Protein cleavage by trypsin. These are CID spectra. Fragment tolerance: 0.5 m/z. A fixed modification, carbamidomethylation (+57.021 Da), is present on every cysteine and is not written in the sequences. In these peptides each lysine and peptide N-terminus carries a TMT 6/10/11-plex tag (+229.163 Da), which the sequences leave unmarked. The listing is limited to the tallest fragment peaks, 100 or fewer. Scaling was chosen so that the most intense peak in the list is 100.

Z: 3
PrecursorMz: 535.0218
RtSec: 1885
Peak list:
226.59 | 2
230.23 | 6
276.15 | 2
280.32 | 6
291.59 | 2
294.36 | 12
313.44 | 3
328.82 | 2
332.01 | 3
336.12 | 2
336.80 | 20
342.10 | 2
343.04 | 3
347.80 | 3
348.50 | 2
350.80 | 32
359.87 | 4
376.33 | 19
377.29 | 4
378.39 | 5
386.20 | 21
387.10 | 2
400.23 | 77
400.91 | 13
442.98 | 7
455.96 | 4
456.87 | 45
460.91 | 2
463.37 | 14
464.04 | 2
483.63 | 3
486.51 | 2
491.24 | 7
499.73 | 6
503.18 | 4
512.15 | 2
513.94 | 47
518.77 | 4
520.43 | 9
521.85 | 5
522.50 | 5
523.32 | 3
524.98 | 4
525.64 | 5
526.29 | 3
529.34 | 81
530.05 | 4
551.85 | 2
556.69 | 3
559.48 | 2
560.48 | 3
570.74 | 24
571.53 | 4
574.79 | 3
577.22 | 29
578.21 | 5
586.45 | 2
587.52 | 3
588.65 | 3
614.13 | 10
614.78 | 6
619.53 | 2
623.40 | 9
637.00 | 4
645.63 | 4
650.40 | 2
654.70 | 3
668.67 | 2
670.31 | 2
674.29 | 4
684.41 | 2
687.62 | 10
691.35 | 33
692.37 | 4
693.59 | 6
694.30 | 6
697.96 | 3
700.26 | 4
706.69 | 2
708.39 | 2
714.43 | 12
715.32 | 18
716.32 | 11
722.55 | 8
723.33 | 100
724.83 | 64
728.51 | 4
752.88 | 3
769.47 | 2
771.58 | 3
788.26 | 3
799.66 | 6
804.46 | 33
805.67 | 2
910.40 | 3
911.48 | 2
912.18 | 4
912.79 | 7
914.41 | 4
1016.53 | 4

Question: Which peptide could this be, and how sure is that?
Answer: KLVLNNSK 0.99

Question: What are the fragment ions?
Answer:
376.33: y1 +K
463.37: y2 +S
577.22: y3 +N
691.35: y4 +N
804.46: y5 +L
1016.53: y7 +LV
587.52: b1 +K
294.36: b1^2
350.80: b2^2 +L
799.66: b3 +V
400.23: b3^2
912.79: b4 +L
456.87: b4^2
513.94: b5^2 +N
570.74: b6^2 +N
614.13: b7^2 +S
771.58: a3
529.34: precursor-18^3
377.29: y1+i
578.21: y3+i
692.37: y4+i

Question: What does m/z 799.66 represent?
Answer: Peak at m/z 799.66, assigned b3: the first 3 residues (KLV), charge 1+.